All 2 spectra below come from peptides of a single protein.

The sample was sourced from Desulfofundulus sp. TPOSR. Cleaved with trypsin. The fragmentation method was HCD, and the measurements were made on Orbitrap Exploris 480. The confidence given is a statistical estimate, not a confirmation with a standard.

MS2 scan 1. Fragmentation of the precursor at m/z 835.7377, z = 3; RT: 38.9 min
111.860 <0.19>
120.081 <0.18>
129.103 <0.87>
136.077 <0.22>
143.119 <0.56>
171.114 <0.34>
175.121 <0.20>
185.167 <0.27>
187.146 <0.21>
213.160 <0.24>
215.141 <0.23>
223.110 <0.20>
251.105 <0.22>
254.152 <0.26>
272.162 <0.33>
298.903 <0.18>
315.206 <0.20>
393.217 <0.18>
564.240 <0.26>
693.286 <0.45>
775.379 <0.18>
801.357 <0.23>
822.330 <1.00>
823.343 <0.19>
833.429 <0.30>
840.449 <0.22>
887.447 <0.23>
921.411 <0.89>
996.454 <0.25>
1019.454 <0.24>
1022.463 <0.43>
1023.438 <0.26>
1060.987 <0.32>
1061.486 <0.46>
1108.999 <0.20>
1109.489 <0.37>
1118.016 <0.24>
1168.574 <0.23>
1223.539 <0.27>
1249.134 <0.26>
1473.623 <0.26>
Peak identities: 175.12 [y1 +R], 564.24 [y4 +MEE], 693.29 [y5 +E], 822.33 [y6 +E], 921.41 [y7 +V], 1022.46 [y8 +T], 1109.49 [y9 +S], 1223.54 [y10 +N], 1473.62 [y12 +YS], 801.36 [y13++ +K], 996.45 [y16++ +NYL], 1060.99 [y17++ +E], 171.11 [b2 +GL], 272.16 [b3 +T], 1109.00 [y18-NH3++], 254.15 [b3-H2O], 887.45 [b8-NH3], 833.43 [b15-H2O++], 143.12 [a2], 187.15 [internal LT-CO], 215.14 [internal LT], 223.11 [internal YS-CO], 251.11 [internal YS], 136.08 [imm(Y)], 1061.49 [y17++ isotope]
Match: GLTLENYLKYSNSTVEEMEER (high, 99%)

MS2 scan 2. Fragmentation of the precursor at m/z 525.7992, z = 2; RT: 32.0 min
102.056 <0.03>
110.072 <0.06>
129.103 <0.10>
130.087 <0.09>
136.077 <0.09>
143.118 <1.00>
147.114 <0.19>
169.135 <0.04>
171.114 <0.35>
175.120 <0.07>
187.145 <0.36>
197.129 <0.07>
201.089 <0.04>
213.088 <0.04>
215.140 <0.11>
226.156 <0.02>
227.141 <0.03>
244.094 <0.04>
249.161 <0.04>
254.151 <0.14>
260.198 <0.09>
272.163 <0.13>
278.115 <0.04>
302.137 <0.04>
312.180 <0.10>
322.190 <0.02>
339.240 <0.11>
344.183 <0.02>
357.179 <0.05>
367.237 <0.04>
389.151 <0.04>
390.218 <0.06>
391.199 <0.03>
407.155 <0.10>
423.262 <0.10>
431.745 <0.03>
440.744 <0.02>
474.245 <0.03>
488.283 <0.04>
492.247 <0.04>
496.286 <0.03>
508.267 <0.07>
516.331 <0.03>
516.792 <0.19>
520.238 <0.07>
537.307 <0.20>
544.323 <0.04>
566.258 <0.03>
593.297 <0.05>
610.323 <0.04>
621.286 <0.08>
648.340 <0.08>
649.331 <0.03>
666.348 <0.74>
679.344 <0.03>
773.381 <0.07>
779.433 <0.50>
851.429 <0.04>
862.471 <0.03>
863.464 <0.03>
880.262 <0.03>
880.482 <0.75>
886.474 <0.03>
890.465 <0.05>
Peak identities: 147.11 [y1 +K], 260.20 [y2 +L], 423.26 [y3 +Y], 537.31 [y4 +N], 666.35 [y5 +E], 779.43 [y6 +L], 390.22 [y6++], 880.48 [y7 +T], 440.74 [y7++], 171.11 [b2 +GL], 272.16 [b3 +T], 129.10 [y1-H2O], 130.09 [y1-NH3], 648.34 [y5-H2O], 862.47 [y7-H2O], 488.28 [y8-H2O++], 254.15 [b3-H2O], 367.24 [b4-H2O], 610.32 [b6-H2O], 773.38 [b7-H2O], 886.47 [b8-H2O], 143.12 [a2], 516.79 [p-H2O++], 187.15 [internal LT-CO], 197.13 [internal LT-H2O], 215.14 [internal LT], 244.09 [internal EN], 278.12 [internal NY], 344.18 [internal TLE], 357.18 [internal LEN], 391.20 [internal NYL], 407.16 [internal ENY], 520.24 [internal LENY], 102.06 [imm(E)], 136.08 [imm(Y)]
Match: GLTLENYLK (high, 99%)

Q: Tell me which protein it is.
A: Trigger factor (tig, A0A1M6IYP4, Desulfofundulus thermosubterraneus).

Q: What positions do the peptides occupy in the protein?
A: GLTLENYLK (327-335), GLTLENYLKYSNSTVEEMEER (327-347).

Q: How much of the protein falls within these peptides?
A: A total of 21 of 438 residues (5%).